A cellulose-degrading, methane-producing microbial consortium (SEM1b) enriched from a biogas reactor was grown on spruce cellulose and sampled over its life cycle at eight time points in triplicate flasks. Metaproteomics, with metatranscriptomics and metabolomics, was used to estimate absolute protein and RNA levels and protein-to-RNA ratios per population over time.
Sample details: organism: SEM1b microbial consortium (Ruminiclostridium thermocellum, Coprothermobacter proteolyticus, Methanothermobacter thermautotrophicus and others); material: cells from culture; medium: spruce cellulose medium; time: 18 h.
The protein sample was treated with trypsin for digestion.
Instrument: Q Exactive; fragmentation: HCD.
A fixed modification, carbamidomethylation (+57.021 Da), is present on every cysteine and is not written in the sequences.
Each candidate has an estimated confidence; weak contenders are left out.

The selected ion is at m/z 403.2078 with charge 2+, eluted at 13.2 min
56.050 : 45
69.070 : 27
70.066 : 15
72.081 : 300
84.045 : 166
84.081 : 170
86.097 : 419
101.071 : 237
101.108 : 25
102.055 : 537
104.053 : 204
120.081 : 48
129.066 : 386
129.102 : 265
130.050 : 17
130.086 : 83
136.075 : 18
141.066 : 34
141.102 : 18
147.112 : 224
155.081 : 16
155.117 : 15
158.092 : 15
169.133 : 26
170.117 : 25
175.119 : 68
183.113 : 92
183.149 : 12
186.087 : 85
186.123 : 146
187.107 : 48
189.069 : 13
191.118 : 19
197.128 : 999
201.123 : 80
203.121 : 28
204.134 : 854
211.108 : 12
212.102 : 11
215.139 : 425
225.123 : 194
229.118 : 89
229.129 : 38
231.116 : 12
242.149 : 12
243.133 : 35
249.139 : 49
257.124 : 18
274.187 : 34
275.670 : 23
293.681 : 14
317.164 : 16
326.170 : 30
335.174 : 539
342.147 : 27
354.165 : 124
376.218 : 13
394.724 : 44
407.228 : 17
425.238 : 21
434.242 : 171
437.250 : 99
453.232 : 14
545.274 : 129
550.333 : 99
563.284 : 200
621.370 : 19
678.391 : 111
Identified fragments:
* 147.11 = y1
* 204.13 = y2
* 335.17 = y3
* 434.24 = y4
* 563.28 = y5
* 243.13 = b2
* 129.10 = y1-H2O
* 130.09 = y1-NH3
* 186.12 = y2-H2O
* 187.11 = y2-NH3
* 317.16 = y3-H2O
* 545.27 = y5-H2O
* 225.12 = b2-H2O
* 354.17 = b3-H2O
* 453.23 = b4-H2O
* 102.06 = a1
* 215.14 = a2
* 189.07 = internal MG
* 201.12 = internal EV-CO
* 203.12 = internal VM-CO
* 211.11 = internal EV-H2O
* 229.12 = internal EV
* 231.12 = internal VM
* 72.08 = immonium V
* 84.05 = immonium E-H2O
* 84.08 = immonium K-NH3
* 86.10 = immonium L/I
* 101.11 = immonium K
* 104.05 = immonium M
Proposed peptide: EIEVMGK, 99%
Elemental formula: C34H60N8O12S; Calculated monoisotopic mass: 804.4051 Da; Error: -5.1 ppm; Share of listed intensity explained: 66%; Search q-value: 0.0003; Organism: Acetivibrio thermocellus; Precursor neutral mass: 804.401 Da; Order not fixed by the main ion series: E1-I2